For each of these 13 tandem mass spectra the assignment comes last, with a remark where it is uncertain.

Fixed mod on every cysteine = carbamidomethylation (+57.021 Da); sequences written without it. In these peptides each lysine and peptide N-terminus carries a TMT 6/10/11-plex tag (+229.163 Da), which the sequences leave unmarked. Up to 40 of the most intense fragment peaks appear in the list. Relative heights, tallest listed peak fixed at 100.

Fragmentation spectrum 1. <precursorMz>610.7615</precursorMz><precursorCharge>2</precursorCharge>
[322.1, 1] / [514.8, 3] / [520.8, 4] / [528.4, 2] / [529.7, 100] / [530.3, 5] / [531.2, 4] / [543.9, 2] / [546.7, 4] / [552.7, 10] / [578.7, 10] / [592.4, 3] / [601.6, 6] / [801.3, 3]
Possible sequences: unknown

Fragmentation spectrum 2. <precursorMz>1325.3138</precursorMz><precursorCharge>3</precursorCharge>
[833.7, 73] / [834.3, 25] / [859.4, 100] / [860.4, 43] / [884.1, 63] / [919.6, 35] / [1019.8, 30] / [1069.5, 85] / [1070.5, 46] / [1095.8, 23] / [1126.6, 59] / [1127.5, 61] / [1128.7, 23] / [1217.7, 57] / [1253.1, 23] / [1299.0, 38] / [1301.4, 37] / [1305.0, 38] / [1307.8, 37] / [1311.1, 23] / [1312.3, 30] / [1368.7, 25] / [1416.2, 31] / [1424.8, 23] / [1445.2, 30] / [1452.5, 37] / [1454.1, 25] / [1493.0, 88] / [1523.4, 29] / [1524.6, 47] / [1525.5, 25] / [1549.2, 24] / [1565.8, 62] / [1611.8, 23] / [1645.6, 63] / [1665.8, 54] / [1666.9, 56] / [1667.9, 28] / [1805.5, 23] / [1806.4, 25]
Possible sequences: unassigned

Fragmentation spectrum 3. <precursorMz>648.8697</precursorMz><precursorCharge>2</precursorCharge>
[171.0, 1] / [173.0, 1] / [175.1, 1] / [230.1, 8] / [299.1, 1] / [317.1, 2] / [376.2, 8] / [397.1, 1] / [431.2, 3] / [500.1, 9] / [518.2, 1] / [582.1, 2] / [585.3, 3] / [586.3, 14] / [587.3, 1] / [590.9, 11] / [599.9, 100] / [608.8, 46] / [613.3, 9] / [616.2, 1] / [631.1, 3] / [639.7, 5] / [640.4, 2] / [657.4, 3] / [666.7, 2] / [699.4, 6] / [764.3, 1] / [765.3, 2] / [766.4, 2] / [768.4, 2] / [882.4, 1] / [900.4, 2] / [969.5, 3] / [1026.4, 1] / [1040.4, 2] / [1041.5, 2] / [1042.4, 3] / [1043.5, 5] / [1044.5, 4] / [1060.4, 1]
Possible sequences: {"SNS[Phospho]LPIK": "85%", "S[Phospho]NSLPIK": "10%"}
These differ only in where the modification sits.
Elemental formula: C49[13C]8H100N11[15N]2O18P
Precursor error: -0.6 ppm
Intensity explained: 56%
From protein: Calmin (CLMN, Q96JQ2)
Order not shown by the fragments: P5-I6
Peak annotations, taking the likeliest candidate: 599.9 parent-H3PO4++, 586.3 y3, 613.3 b4-H3PO4, 500.1 b3-H3PO4, 376.2 y1, 699.4 y4, 431.2 b2, 768.4 y5-H3PO4, 317.1 b1, 587.3 y3 M+1

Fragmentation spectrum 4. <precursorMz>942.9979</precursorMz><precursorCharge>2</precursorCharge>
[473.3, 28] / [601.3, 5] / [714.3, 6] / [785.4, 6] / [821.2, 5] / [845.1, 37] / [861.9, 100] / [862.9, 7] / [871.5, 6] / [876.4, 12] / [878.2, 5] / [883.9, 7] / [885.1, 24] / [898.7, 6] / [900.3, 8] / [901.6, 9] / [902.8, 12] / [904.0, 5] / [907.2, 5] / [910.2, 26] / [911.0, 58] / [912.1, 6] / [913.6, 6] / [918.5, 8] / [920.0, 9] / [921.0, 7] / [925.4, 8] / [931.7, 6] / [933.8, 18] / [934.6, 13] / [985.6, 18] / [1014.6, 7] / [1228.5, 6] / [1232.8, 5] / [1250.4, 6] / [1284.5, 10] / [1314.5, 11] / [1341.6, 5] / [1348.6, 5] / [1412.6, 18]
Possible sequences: {"M[Oxidation]S[Phospho]IQDSLALQPK": "99%"}
Elemental formula: C73[13C]8H140N17[15N]2O27PS
Precursor error: -1.1 ppm
Intensity explained: 26%
From protein: Pleckstrin homology-like domain family B member 2 (PHLDB2, Q86SQ0)
Order not shown by the fragments: M1-S2, Q4-D5, P11-K12
Peak annotations: 473.3 y2, 985.6 y7, 933.8 parent-H2O++, 1412.6 b10, 1314.5 b10-H3PO4, 1284.5 b9, 900.3 b5, 898.7 y6, 785.4 y5, 1228.5 y9, 714.3 y4, 1341.6 y10, 601.3 y3

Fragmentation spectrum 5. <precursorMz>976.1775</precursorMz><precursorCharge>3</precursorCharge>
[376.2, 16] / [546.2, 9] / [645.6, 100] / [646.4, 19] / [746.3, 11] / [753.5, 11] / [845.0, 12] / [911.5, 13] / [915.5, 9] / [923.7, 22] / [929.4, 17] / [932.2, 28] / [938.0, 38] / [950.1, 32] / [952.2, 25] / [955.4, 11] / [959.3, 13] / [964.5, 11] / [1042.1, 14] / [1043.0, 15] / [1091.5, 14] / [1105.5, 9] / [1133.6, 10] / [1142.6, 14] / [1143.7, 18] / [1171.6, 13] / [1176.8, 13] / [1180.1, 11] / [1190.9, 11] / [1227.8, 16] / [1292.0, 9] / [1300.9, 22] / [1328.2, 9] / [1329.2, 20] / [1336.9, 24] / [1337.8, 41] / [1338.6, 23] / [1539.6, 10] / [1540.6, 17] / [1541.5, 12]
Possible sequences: no reliable match

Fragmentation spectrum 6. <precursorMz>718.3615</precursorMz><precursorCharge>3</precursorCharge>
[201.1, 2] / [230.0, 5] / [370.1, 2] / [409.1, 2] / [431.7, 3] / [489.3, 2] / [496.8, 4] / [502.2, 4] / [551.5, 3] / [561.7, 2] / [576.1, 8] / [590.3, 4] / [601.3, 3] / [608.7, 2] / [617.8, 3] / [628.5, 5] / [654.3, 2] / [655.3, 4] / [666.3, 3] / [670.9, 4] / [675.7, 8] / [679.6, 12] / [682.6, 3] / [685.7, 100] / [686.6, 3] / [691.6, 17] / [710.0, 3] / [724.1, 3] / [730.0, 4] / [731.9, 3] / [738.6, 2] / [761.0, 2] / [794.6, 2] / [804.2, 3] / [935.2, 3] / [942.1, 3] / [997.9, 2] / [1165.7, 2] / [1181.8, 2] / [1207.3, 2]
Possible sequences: {"CS[Phospho]SRDGEFTLTTLK": "50%", "CSS[Phospho]RDGEFTLTTLK": "45%"}
These differ only in where the modification sits.
From protein: PALM2-AKAP2 fusion protein (PALM2AKAP2, Q9Y2D5)
Peak annotations, taking the likeliest candidate: 685.7 parent-H3PO4+++, 691.6 y4, 675.7 b9++, 576.1 b8-H3PO4++, 590.3 y3, 502.2 b7-H3PO4++, 731.9 b10++, 682.6 b10-H3PO4++, 489.3 y2, 1181.8 y8, 409.1 b5-H3PO4++

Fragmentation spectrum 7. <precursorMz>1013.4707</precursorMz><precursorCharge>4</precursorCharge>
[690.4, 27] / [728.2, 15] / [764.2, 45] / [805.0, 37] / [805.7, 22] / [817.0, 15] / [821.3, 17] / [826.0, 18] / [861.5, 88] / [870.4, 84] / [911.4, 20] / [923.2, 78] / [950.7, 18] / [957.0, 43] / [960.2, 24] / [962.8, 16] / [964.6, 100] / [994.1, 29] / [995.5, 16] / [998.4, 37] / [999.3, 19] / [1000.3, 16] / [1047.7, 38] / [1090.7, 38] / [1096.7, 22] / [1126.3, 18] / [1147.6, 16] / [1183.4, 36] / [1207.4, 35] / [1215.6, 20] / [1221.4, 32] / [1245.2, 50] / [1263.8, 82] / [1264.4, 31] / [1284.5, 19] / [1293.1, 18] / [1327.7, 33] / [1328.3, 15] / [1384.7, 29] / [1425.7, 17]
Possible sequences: no confident match

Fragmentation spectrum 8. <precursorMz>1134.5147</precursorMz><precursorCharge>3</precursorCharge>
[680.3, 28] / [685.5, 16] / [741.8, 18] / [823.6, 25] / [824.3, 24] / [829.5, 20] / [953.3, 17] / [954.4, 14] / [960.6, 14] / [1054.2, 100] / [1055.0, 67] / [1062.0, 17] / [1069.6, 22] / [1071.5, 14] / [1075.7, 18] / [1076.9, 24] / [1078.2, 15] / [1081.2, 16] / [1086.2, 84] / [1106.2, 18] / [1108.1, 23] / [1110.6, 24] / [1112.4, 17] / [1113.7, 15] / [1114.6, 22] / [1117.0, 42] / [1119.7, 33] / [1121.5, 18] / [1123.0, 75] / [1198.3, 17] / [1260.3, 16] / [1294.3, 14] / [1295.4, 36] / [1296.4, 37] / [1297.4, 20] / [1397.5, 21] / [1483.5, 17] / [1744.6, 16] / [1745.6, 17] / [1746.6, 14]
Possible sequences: not identified

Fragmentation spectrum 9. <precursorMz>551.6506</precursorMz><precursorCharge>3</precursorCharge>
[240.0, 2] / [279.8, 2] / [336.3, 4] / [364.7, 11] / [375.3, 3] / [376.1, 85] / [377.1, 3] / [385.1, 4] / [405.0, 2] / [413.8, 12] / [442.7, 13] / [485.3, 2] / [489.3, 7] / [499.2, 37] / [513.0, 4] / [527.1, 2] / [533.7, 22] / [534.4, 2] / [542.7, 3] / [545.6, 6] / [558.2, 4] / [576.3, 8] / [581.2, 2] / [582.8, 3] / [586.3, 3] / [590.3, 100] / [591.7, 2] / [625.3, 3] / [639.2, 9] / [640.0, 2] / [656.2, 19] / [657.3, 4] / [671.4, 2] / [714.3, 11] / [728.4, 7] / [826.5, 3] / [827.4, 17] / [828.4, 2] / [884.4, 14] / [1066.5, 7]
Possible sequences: {"QELGGLGIS[Phospho]IK": "99%"}
Elemental formula: C65[13C]8H128N15[15N]2O23P
Precursor error: -1.0 ppm
Intensity explained: 89%
From protein: Beta-1-syntrophin (SNTB1, Q13884)
Order not shown by the fragments: Q1-G4
Peak annotations: 590.3 b10-H3PO4++, 376.1 y1, 499.2 b8++ or y7++, 533.7 b9-H3PO4++, 656.2 y3, 827.4 b6, 884.4 b7, 442.7 b7++, 413.8 y5++, 714.3 b5, 364.7 y5-H3PO4++, 728.4 y5-H3PO4, 489.3 y2, 1066.5 b9-H3PO4, 545.6 parent-H2O+++, 336.3 y4-H3PO4++, 657.3 b4, 385.1 y4++, 558.2 y3-H3PO4, 582.8 b9++, 377.1 y1 M+1, 826.5 y5, 828.4 b6 M+1, 279.8 y3-H3PO4++, 671.4 y4-H3PO4

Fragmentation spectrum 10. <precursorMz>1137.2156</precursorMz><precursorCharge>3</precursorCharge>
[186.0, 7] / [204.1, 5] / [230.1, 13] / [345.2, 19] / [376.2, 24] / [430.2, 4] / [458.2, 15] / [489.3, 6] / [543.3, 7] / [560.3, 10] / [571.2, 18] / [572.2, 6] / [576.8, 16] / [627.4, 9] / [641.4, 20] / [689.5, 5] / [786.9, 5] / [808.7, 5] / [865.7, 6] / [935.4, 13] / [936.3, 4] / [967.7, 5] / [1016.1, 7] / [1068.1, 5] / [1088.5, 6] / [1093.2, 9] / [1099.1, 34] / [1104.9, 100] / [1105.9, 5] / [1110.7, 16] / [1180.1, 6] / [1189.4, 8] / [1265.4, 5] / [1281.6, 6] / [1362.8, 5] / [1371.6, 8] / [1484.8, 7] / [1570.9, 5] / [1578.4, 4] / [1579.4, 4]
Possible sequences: {"DLLPS[Phospho]GSRDEPPPASQSTSQDCSQALK": "55%", "DLLPSGS[Phospho]RDEPPPASQSTSQDCSQALK": "40%"}
These differ only in where the modification sits.
From protein: Transport and Golgi organization protein 1 homolog (MIA3, Q5JRA6)
Peak annotations, taking the likeliest candidate: 1104.9 parent-H3PO4+++, 376.2 y1, 641.4 b10-H3PO4++, 345.2 b1, 571.2 b3, 576.8 b9-H3PO4++, 458.2 b2, 935.4 y6, 560.3 y3, 1371.6 y23++, 1189.4 b21-H3PO4++, 1016.1 y17++, 489.3 y2, 572.2 b3 M+1, 865.7 b15-H3PO4++, 1281.6 b10-H3PO4, 1265.4 y9, 786.9 b13-H3PO4++, 936.3 y6 M+1, 430.2 a2

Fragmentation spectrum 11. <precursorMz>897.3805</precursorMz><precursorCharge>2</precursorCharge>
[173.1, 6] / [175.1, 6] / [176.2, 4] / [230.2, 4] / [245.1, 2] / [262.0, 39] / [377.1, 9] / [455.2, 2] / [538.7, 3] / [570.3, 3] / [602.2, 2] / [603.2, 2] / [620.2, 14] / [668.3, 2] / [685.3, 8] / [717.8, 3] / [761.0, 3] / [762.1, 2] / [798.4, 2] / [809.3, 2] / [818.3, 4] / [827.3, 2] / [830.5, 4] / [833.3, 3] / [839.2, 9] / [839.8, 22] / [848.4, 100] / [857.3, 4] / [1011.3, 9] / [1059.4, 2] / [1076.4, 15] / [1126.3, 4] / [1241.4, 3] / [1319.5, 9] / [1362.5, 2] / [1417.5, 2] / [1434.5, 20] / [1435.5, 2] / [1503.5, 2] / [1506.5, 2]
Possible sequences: {"S[Phospho]RDDLYDQDDSR": "99%"}
Elemental formula: C66[13C]4H110N20[15N]O32P
Precursor error: -0.2 ppm
Intensity explained: 78%
From protein: Lipolysis-stimulated lipoprotein receptor (LSR, Q86X29)
Order not shown by the fragments: S1-R2, L5-Y6, Q8-D9
Peak annotations: 848.4 parent-H3PO4++, 262.0 y2, 1434.5 b10-H3PO4, 1076.4 b7-H3PO4, 620.2 y5, 377.1 y3, 1319.5 b9-H3PO4, 1011.3 y8, 685.3 b4-H3PO4, 175.1 y1, 1126.3 y9, 1241.4 y10, 538.7 b7-H3PO4++, 570.3 b3-H3PO4, 717.8 b10-H3PO4++, 602.2 y5-H2O, 1059.4 b6, 1435.5 b10-H3PO4 M+1, 1417.5 b9, 455.2 b2-H3PO4, 668.3 b3, 245.1 y2-NH3, 798.4 b5-H3PO4

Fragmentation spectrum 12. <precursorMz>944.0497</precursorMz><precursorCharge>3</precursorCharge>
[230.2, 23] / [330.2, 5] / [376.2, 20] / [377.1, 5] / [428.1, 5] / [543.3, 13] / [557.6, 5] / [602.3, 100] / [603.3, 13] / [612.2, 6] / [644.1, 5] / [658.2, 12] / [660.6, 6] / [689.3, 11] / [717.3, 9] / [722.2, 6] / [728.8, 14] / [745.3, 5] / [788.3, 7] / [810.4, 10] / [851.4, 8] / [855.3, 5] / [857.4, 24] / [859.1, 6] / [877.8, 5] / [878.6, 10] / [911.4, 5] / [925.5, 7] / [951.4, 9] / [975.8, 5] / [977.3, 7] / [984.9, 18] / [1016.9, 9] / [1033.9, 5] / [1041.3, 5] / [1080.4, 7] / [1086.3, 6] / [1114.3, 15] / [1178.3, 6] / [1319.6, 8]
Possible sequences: {"M[Oxidation]DDDS[Phospho]YSHHS[Phospho]GLEYADPEK": "70%", "M[Oxidation]DDDSYS[Phospho]HHS[Phospho]GLEYADPEK": "25%"}
These differ only in where the modification sits.
From protein: Caveolin-2 (CAV2, P51636)
Peak annotations, taking the likeliest candidate: 602.3 y3, 376.2 y1, 1114.3 b17-H3PO4++, 728.8 y11-H3PO4++, 603.3 y3 M+1, 658.2 b9-H3PO4++, 810.4 b11-H2O++, 951.4 y6, 717.3 y4, 1319.6 y10-H3PO4, 1080.4 y7, 788.3 y5, 722.2 b4, 377.1 b1, 1041.3 b7-H3PO4

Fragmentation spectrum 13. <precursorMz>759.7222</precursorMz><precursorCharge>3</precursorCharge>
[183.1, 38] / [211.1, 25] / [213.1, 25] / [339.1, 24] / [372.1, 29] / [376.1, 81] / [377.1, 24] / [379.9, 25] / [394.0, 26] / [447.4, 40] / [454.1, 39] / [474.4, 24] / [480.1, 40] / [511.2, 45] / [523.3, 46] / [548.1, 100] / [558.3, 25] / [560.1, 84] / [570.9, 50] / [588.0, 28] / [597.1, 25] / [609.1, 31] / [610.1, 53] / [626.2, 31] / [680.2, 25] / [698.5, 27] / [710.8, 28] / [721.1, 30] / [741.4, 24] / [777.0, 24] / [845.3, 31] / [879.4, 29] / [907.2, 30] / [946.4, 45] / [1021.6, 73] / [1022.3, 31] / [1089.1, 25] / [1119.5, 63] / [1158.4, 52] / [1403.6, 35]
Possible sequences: {"SHSS[Phospho]PSLNPDTSPITAK": "55%", "SHSSPS[Phospho]LNPDTSPITAK": "20%", "SHS[Phospho]SPSLNPDTSPITAK": "15%", "S[Phospho]HSSPSLNPDTSPITAK": "10%"}
These differ only in where the modification sits.
From protein: PH and SEC7 domain-containing protein 3 (PSD3, Q9NYI0)
Peak annotations, taking the likeliest candidate: 548.1 y3, 560.1 b8++, 376.1 y1, 1119.5 b8, 610.1 b4-H3PO4, 1158.4 y9, 946.4 y7, 511.2 b8-H3PO4++, 454.1 b2 or b7-H3PO4++, 845.3 y6, 609.1 b9++, 394.0 b5-H2O++, 379.9 y5++, 377.1 y1 M+1, 741.4 y5-NH3

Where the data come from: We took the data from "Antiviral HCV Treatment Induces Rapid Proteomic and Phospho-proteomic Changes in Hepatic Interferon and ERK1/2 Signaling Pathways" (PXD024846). Source organism: Homo sapiens. MS used: Orbitrap Fusion. Expect fragment mass errors of up to 0.5 m/z.